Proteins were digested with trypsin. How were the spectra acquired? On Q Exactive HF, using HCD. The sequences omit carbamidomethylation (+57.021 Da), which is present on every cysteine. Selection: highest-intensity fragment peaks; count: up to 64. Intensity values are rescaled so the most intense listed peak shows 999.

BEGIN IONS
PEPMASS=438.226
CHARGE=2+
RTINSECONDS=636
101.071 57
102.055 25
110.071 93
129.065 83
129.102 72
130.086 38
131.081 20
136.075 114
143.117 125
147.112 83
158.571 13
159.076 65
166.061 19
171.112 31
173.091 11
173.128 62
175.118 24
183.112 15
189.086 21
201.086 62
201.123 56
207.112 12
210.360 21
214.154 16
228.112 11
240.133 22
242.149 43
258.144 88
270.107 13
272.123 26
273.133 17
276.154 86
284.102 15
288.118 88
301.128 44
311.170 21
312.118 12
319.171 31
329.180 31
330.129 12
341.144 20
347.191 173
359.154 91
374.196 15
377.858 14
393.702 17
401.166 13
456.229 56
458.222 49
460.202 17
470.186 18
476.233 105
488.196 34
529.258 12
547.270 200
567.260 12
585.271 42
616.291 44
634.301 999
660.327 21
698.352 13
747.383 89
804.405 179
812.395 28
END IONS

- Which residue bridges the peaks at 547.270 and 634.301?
  It works out to 87.031, which fits serine (S) (residue mass 87.032).

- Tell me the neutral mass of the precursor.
  A neutral mass of 874.437 Da follows from (m/z − 1.00728) × 2.

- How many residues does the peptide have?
  The peptide is 9 residues long.

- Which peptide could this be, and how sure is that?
  - AGISAEAEK (prob. 0.99)

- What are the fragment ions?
  147.112 = y1 | 276.154 = y2 | 347.191 = y3 | 476.233 = y4 | 547.270 = y5 | 634.301 = y6 | 747.383 = y7 | 374.196 = y7^2 | 804.405 = y8 | 129.065 = b2 | 242.149 = b3 | 329.180 = b4 | 529.258 = b6 | 129.102 = y1-H2O | 130.086 = y1-NH3 | 258.144 = y2-H2O | 458.222 = y4-H2O | 616.291 = y6-H2O | 393.702 = y8-H2O^2 | 311.170 = b4-H2O | 101.071 = a2 | 214.154 = a3 | 131.081 = SA-CO internal | 143.117 = GI-CO internal | 159.076 = SA internal | 171.112 = GI internal | 173.091 = AE-CO internal | 173.128 = IS-CO internal | 183.112 = IS-H2O internal | 201.086 = AE internal | 201.123 = IS internal | 270.107 = SAE-H2O internal | 272.123 = AEA internal | 288.118 = SAE internal | 312.118 = EAE-H2O internal | 330.129 = EAE internal | 359.154 = SAEA internal | 401.166 = AEAE internal | 102.055 = imm. E

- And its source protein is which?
  Myophilin-like isoform X1 (LOC116302598, A0A6P8IMJ4, Actinia tenebrosa), residues 8 to 16.